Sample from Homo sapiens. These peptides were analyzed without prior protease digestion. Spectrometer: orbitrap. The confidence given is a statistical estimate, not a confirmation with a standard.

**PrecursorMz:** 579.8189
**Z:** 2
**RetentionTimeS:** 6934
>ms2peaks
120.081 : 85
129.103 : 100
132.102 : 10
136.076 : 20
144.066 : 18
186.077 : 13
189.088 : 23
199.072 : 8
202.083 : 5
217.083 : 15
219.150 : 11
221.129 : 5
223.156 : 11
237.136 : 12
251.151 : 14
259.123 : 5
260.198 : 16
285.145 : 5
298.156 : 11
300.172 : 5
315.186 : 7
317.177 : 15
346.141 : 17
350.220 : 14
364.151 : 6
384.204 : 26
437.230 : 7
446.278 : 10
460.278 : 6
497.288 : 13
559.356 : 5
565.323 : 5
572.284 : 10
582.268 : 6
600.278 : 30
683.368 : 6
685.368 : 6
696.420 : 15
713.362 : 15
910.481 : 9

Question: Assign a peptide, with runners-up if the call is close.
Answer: DTFVHIWKL
Reliability: very high
Close rivals: none

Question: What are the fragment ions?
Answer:
132.10,y1
260.20,y2
446.28,y3
559.36,y4
696.42,y5
217.08,b2
364.15,b3
600.28,b5
713.36,b6
199.07,b2-H2O
346.14,b3-H2O
582.27,b5-H2O
189.09,a2
572.28,a5
685.37,a6
223.16,int HI-CO
237.14,int VH
251.15,int HI
300.17,int IW
350.22,int VHI
384.20,int FVH
437.23,int HIW
497.29,int FVHI
565.32,int HIWK
120.08,Imm-F

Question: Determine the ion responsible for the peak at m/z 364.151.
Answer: m/z 364.151 is labelled b3, which refers to the first 3 residues (DTF), charge 1+.

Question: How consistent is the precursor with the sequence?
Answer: The error is -0.1 ppm relative to the theoretical m/z of 579.8189.

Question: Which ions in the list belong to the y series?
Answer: y1, y2, y3, y4 and y5.